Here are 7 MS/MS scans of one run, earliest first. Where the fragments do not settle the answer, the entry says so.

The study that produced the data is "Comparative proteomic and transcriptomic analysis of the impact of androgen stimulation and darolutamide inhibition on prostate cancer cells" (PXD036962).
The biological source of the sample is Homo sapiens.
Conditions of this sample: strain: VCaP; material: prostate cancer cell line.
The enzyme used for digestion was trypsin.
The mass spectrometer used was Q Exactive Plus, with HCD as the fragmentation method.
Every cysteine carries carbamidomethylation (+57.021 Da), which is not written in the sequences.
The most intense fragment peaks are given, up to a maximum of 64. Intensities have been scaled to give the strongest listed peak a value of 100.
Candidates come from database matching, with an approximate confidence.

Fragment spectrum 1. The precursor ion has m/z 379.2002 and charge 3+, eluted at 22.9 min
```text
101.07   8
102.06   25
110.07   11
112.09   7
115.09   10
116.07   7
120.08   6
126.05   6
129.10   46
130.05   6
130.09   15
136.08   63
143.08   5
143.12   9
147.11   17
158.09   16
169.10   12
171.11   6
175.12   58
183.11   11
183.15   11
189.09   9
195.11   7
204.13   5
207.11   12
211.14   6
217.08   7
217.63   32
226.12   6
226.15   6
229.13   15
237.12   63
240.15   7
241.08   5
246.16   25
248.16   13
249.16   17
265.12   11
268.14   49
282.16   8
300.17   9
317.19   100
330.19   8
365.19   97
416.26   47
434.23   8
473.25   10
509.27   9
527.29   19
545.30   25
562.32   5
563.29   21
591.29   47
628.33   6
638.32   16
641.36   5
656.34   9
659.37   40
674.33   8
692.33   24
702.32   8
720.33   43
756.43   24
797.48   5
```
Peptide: ERPPE[Dehydrated]EVAAR
How sure: 75%
Alternative assignments: E[Dehydrated]RPPEEVAAR, 10%
Species: Homo sapiens
Ion assignments, assuming the first:
102.06 a1
112.09 immonium R-NH3
115.09 internal AA-CO
143.08 internal AA
143.12 internal VA-CO
158.09 y1-NH3
171.11 internal VA
175.12 y1
195.11 internal PP
229.13 y2-NH3
241.08 internal E[Dehydrated]E
246.16 y2
268.14 b2-H2O
300.17 y3-NH3
317.19 y3
365.19 b3-H2O
416.26 y4
527.29 y5-H2O
545.30 y5
563.29 a5
591.29 b5
638.32 y6-H2O
656.34 y6
692.33 a6
702.32 b6-H2O
720.33 b6

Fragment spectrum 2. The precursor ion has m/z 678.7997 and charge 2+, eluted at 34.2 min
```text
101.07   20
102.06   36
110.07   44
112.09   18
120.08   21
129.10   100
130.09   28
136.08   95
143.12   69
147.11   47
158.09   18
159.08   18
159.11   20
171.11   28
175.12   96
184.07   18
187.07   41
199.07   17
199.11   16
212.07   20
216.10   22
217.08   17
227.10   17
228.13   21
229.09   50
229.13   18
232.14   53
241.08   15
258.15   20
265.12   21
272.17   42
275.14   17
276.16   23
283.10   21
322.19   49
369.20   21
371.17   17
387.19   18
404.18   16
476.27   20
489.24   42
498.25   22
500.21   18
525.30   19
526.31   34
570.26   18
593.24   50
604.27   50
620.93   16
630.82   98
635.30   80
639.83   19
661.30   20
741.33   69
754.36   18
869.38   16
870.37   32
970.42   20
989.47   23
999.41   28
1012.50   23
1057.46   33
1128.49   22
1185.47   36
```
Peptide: no peptide assigned

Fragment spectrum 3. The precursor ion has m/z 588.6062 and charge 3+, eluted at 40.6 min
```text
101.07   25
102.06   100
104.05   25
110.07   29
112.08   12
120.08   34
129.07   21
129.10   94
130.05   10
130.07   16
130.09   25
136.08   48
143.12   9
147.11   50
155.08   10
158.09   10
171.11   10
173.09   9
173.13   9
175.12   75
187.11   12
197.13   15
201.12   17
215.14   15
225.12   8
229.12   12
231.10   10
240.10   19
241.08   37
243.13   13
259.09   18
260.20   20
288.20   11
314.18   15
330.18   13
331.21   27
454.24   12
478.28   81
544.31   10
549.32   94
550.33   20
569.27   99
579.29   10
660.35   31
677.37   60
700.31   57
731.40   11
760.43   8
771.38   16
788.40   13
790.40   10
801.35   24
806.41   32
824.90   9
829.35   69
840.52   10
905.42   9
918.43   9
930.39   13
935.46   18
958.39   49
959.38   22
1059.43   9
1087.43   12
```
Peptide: RPAEDMEEEQAFK[Formyl]R
How sure: 90%
Matched intensity: 62%
Cleavages seen: 10 of 13
Species: Homo sapiens
Ion assignments:
101.07 immonium Q
102.06 immonium E
104.05 immonium M
120.08 immonium F
158.09 y1-NH3
175.12 y1
231.10 internal EE-CO
241.08 internal EE-H2O
259.09 internal EE
314.18 y2-NH3
331.21 y2
454.24 b4
478.28 y3
549.32 y4
569.27 b5
660.35 y5-NH3
677.37 y5
700.31 b6
788.40 y6-H2O
801.35 a7
806.41 y6
829.35 b7
918.43 y7-NH3
930.39 a8
935.46 y7
958.39 b8
1087.43 b9

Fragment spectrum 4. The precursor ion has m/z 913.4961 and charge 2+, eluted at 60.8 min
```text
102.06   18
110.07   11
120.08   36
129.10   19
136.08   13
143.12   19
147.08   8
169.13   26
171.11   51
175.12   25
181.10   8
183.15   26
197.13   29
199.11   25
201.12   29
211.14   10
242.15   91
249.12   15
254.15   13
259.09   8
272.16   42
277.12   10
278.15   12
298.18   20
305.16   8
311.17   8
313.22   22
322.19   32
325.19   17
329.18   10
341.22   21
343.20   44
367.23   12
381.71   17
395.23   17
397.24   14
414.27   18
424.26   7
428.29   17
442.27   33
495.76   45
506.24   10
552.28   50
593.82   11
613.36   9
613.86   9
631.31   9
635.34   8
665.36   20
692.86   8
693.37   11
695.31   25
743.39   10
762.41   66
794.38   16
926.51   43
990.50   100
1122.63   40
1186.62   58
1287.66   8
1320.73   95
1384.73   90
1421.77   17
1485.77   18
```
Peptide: GLAVTPTPVPVVGSQM[Oxidation]TR
How sure: 99%
Matched intensity: 63%
Cleavages seen: 9 of 17
Species: Homo sapiens
Ion assignments:
143.12 a2
171.11 b2
175.12 y1
242.15 b3
254.15 internal AVT-H2O
272.16 internal AVT
298.18 internal VTP
313.22 a4
341.22 b4
343.20 internal VVGS
395.23 internal PTPV
414.27 a5
424.26 b5-H2O
442.27 b5
495.76 y9(2+)
593.82 y11(2+)
631.31 y6-CH4SO
635.34 y12-H2O(2+)
692.86 y13(2+)
693.37 y13(2+)+i
695.31 y6
743.39 y14(2+)
794.38 y7
926.51 y9-CH4SO
990.50 y9
1122.63 y11-CH4SO
1186.62 y11
1320.73 y13-CH4SO
1384.73 y13
1421.77 y14-CH4SO
1485.77 y14

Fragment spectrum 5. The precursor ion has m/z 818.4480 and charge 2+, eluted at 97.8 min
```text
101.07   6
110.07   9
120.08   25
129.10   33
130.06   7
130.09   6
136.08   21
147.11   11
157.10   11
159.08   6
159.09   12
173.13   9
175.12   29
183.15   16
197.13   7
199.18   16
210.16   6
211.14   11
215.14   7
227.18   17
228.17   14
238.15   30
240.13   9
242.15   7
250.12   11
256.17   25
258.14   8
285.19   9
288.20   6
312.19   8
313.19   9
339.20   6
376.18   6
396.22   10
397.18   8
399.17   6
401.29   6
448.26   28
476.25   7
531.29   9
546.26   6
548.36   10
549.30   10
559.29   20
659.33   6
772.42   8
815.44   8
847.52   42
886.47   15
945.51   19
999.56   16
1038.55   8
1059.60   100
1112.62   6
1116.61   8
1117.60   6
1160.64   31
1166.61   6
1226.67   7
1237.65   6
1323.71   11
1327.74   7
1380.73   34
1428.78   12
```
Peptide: [Formyl]-KVGYTPDWIFLLR
How sure: 70%
Alternative assignments: K[Formyl]VGYTPDWIFLLR, 10%
Ion assignments, assuming the first:
120.08 immonium F
129.10 a1
136.08 immonium Y
157.10 b1
159.09 immonium W
175.12 y1
199.18 internal LL-CO
227.18 internal LL
228.17 a2
238.15 b2-H2O
256.17 b2
285.19 a3
288.20 y2
313.19 b3
399.17 internal PDW
401.29 y3
448.26 a4
476.25 b4
548.36 y4
559.29 b5-H2O
847.52 y6
1059.60 y8
1160.64 y9
1323.71 y10
1380.73 y11

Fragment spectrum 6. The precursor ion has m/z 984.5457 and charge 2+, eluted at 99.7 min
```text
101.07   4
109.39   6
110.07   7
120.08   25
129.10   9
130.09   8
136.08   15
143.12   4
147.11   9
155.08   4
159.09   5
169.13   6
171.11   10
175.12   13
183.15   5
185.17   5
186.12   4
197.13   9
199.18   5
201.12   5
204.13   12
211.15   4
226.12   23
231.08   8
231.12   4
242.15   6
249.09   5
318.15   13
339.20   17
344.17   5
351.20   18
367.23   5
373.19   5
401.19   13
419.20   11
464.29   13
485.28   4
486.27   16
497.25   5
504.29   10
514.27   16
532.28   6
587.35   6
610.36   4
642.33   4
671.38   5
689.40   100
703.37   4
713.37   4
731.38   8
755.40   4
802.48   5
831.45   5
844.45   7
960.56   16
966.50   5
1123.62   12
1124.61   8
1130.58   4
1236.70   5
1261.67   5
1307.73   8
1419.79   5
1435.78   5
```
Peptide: GLM[Oxidation]TLQALYGTIPQIFGK as its M+1 isotope
How sure: 99%
Matched intensity: 76%
Cleavages seen: 14 of 17
Species: Homo sapiens
Ion assignments:
101.07 immonium Q
120.08 immonium F
129.10 y1-H2O
130.09 y1-NH3
136.08 immonium Y
143.12 a2
147.11 y1
171.11 b2
183.15 internal IP-CO
186.12 y2-H2O
204.13 y2
211.15 internal IP
226.12 internal PQ
231.08 internal M[Oxidation]T-H2O
242.15 internal LQ
249.09 internal M[Oxidation]T
318.15 b3
339.20 internal IPQ
351.20 y3
401.19 b4-H2O
419.20 b4
464.29 y4
486.27 internal PQIF
504.29 a5
514.27 b5-H2O
532.28 b5
642.33 b6-H2O
689.40 y6
713.37 b7-H2O
731.38 b7
802.48 y7
844.45 b8
960.56 y9
1123.62 y10
1236.70 y11
1261.67 b12-NH3
1307.73 y12
1435.78 y13

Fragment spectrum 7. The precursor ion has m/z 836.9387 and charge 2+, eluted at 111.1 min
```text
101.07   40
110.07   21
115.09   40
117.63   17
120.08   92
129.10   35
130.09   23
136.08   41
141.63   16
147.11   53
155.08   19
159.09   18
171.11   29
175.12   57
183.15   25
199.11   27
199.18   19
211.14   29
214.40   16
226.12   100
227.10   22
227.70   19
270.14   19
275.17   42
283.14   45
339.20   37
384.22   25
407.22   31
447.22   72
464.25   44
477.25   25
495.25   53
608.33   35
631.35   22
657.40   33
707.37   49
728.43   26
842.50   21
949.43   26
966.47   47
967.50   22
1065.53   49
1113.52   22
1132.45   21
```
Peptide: [Formyl]-LAGPQLVQMFIGDGAK
How sure: 90%
Matched intensity: 49%
Cleavages seen: 8 of 15
Species: Homo sapiens
Ion assignments:
101.07 immonium Q
120.08 immonium F
129.10 y1-H2O
130.09 y1-NH3
147.11 y1
226.12 internal AGP
270.14 b3
275.17 y3
283.14 internal GPQ
339.20 internal PQL
447.22 y5
495.25 b5
608.33 b6
707.37 y7
966.47 y9